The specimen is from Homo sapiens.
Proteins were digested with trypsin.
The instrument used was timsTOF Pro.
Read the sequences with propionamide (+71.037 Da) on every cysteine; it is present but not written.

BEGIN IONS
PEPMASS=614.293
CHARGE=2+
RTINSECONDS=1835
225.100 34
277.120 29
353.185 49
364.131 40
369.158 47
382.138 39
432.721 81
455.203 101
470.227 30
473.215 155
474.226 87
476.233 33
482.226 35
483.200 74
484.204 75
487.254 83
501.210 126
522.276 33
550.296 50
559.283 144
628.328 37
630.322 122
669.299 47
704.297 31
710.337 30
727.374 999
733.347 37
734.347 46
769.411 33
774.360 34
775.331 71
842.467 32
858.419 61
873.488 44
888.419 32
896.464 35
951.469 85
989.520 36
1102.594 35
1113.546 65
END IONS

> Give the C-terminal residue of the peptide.
R = arginine.

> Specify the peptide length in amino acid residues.
Peptide length = 11 residues.

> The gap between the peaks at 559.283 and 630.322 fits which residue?
That is a gap of 71.039, so it matches alanine (A) (residue mass 71.037).

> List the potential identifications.
FESHPAPSAER
Match probability: 99%

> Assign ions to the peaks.
int. SH = 225.100 | b2+ = 277.120 | int. PAPS = 353.185 | y8++ = 432.721 | a4+ = 473.215 | y9++ = 476.233 | b4-H2O+ = 483.200 | b4+ = 501.210 | y5+ = 559.283 | y6+ = 630.322 | b6+ = 669.299 | y7+ = 727.374 | y9+ = 951.469

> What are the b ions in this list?
b2, b4 and b6.

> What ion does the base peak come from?
m/z: 727.374 | Ion: y7+ | Description: the last 7 residues (PAPSAER), charge 1+